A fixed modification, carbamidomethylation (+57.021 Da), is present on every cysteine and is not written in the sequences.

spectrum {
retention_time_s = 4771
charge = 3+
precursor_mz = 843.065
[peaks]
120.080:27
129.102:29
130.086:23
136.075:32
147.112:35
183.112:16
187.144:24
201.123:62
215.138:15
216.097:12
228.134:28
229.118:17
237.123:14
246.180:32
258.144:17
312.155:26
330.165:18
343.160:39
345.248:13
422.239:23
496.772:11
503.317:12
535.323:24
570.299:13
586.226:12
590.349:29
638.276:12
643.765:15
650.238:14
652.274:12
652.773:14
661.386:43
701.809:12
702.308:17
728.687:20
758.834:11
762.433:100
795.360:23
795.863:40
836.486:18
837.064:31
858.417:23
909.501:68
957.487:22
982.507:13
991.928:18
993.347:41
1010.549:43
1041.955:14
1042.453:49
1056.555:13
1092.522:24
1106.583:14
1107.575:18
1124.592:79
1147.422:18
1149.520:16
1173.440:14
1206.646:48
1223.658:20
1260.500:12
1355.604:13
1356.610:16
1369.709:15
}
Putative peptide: INDPDANNDPTLVNTFTASSAVVK and an aluminium ion in place of three protons (+23.958 Da), position not fixed by the fragments
Estimated confidence: strong, 90%
Organism: Nitrososphaera viennensis | Precursor neutral mass: 2526.173 Da
What each peak is:
120.080  immonium F
129.102  y1-H2O
130.086  y1-NH3
147.112  y1
187.144  int TL-CO
215.138  int TL
216.097  int NT
228.134  b2
246.180  y2
258.144  int SAV
343.160  b3
345.248  y3
496.772  y10-H2O^2+
503.317  y5
590.349  y6
650.238  b6
661.386  y7
762.433  y8
837.064  precursor-H2O^3+
909.501  y9
993.347  b9
1010.549  y10
1106.583  y11-H2O
1107.575  y11-NH3
1124.592  y11
1173.440  b11-H2O
1223.658  y12

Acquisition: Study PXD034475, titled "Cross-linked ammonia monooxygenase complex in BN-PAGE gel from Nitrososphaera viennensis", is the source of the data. Origin (species): Nitrososphaera viennensis EN76. Sample details: strain: EN76; material: membrane protein complex (ammonia monooxygenase band); treatment: DSSO cross-linking; medium: freshwater medium with ammonium chloride and pyruvate, continuous culture; extract: DDM membrane extract, BN-PAGE band 7. Enzymatic digestion was performed using trypsin. Instrument: Q Exactive HF, HCD.